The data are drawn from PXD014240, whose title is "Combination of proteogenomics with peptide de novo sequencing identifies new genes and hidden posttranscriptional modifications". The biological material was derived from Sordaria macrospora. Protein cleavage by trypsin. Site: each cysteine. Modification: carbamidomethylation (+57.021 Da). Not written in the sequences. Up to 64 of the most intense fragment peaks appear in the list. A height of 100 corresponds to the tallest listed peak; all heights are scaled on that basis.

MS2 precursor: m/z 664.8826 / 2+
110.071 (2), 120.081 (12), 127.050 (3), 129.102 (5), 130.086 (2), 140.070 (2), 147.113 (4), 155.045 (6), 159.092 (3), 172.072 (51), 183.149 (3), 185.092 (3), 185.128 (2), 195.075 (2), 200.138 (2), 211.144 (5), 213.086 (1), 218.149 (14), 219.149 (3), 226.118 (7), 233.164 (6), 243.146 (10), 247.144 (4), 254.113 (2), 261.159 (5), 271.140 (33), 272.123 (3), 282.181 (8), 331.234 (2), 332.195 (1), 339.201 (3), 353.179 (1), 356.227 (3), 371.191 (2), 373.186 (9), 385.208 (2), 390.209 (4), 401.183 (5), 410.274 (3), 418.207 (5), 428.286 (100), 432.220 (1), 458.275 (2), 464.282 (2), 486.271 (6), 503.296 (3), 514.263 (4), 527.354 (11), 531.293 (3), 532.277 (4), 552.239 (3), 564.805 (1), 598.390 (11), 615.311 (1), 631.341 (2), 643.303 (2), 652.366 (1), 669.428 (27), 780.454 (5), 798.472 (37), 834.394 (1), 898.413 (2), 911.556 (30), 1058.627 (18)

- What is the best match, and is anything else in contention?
  * GNVFLEAAVPLAK 0.99

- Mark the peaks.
  120.08: immonium F
129.10: y1-H2O
130.09: y1-NH3
147.11: y1
155.05: b2-NH3
172.07: b2
183.15: int. PL-CO
185.13: int. LA
200.14: y2-H2O
211.14: int. PL
218.15: y2
219.15: int. VF-CO
233.16: int. FL-CO
243.15: a3
247.14: int. VF
254.11: b3-NH3
261.16: int. FL
271.14: b3
272.12: int. EAA
282.18: int. PLA
331.23: y3
339.20: int. AAVP
371.19: int. EAAV
385.21: int. LEAA
401.18: b4-NH3
410.27: y4-H2O
418.21: b4
428.29: y4
503.30: a5
514.26: b5-NH3
527.35: y5
531.29: b5
598.39: y6
643.30: b6-NH3
669.43: y7
780.45: y8-H2O
798.47: y8
911.56: y9
1058.63: y10

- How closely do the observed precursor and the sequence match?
  The m/z calculates to 664.8823, so the error is +0.5 ppm.

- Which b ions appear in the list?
  b2, b3, b4 and b5.

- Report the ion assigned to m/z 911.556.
  The signal at m/z 911.556 is annotated y9: the last 9 residues (LEAAVPLAK), charge 1+.

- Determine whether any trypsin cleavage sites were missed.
  The peptide contains none.